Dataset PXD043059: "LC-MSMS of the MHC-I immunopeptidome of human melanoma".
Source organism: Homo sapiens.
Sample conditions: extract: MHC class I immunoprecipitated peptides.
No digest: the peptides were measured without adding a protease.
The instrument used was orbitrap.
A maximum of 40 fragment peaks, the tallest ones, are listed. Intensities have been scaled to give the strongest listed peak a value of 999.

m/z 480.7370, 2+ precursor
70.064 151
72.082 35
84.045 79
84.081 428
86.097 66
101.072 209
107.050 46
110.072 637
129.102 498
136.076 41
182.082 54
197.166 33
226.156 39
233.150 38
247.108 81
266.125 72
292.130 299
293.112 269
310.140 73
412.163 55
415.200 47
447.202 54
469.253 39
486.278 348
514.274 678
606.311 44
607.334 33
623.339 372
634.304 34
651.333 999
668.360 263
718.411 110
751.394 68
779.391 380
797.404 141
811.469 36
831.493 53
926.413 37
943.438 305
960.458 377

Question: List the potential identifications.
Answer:
#1 RGSGGVHQY	firm, 99%

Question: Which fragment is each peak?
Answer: 72.08 (imm(V)); 84.05 (imm(Q-NH3)); 101.07 (imm(Q)); 110.07 (imm(H)); 136.08 (imm(Y)); 182.08 (y1); 266.13 (internal-HQ); 292.13 (y2-H2O); 293.11 (y2-NH3); 310.14 (y2); 447.20 (y3); 486.28 (a6); 514.27 (b6); 623.34 (a7); 634.30 (b7-NH3); 651.33 (b7); 751.39 (a8); 779.39 (b8)

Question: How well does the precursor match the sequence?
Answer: Calculated m/z: 480.7359; error: +2.2 ppm.

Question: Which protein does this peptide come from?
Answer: Histone-lysine N-methyltransferase SETD5 (SETD5, Q9C0A6), residues 1417 to 1425.